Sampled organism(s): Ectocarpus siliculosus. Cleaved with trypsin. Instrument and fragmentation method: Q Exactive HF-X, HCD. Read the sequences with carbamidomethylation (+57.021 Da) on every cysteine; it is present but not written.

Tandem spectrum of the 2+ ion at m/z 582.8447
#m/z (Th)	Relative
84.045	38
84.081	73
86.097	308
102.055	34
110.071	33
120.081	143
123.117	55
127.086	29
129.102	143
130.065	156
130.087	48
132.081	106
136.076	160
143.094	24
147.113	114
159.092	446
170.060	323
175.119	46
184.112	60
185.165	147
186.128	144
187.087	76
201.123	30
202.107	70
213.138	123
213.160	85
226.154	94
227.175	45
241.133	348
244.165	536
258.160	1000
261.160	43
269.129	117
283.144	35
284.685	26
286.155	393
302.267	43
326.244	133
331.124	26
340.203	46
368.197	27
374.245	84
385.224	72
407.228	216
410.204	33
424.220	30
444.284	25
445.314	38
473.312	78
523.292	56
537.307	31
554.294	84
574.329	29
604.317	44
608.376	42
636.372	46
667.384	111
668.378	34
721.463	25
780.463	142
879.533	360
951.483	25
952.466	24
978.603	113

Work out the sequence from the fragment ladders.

The precursor at m/z 582.8447 with charge 2+ has a neutral mass of 1163.675 Da.

y ladder (C-terminus first), start = water + proton (19.018):
y1 147.113: +128.095 = K
y2 244.165: +97.052 = P
y3 407.228: +163.063 = Y
y4 554.294: +147.066 = F
y5 667.384: +113.090 = L/I
y6 780.463: +113.079 = L/I
y7 879.533: +99.070 = V
y8 978.603: +99.070 = V
From the last y ion to the intact peptide (MH+): 186.08 = W

For the b series, read from the N-terminus and start from a proton (1.007):
b2 286.155: +285.148 = a gap that fits E + R, or V + W (order open)
b3 385.224: +99.069 = V

The matched peptide reads WVVLLFYPK and has a calculated mass of 1163.674 Da. These steps cannot tell L from I.

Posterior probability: 0.99
Ions assigned: y1 = 147.113, y2 = 244.165, y3 = 407.228, y4 = 554.294, y5 = 667.384, y6 = 780.463, y7 = 879.533, y8 = 978.603, b2 = 286.155, b3 = 385.224, y1-H2O = 129.102, y1-NH3 = 130.087, y2-H2O = 226.154, a2 = 258.160, precursor-NH3^2 = 574.329, int VL-CO = 185.165, int VL = 213.160, int LL = 227.175, int LF = 261.160, int VLL = 326.244, int LLF = 374.245, int LFY = 424.220, int VLLF = 473.312, int LLFY = 537.307, immonium K-NH3 = 84.081, immonium L/I = 86.097, immonium F = 120.081, immonium Y = 136.076, immonium W = 159.092